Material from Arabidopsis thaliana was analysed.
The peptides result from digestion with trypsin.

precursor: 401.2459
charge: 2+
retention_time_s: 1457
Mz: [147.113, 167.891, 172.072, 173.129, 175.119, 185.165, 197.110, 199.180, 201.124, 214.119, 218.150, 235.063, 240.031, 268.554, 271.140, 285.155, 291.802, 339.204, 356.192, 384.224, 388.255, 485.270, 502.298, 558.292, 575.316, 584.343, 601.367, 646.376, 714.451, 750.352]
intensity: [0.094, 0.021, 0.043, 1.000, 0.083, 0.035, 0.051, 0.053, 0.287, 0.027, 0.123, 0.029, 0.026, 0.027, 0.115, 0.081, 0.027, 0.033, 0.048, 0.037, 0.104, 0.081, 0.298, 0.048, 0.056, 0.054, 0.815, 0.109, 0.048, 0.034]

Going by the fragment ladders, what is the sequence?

The precursor at m/z 401.2459, charge 2+, has a neutral mass of 800.477 Da.

y series, read from the C-terminus, beginning at water plus a proton (19.018):
y1 147.113: +128.095 = K
y2 218.150: +71.037 = A
y4 388.255: +170.105 = a gap, perhaps A + V, or G + L/I
y5 502.298: +114.043 = N
y6 601.367: +99.069 = V
y7 714.451: +113.084 = L/I
Intact peptide (MH+) less the final y ion: 87.03 = S

b ions, from the N-terminus, starting at a proton (1.007):
b2 201.124: +200.117 = a gap, perhaps L/I + S, or T + V
b 584.343: +383.219 = a gap that this step does not resolve
Subtract the last b ion from the whole peptide (MH+, less water): 199.13 = a gap, perhaps A + K

Combined: SLVN[170.105]AK. These steps give only the mass of each gap. L = Leu or Ile.

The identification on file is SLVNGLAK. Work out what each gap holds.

170.105: GL, 170.106 by calculation
Calculated mass 800.476 Da; observed 800.477 Da.

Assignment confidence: 0.99
Peak identities:
y1	147.113
y2	218.150
y4	388.255
y5	502.298
y6	601.367
y7	714.451
b2	201.124
b6	584.343
y5-NH3	485.270
a2	173.129
internal NG	172.072
internal VN	214.119
internal VNG	271.140
internal NGL	285.155
internal NGLA	356.192
internal LVNG	384.224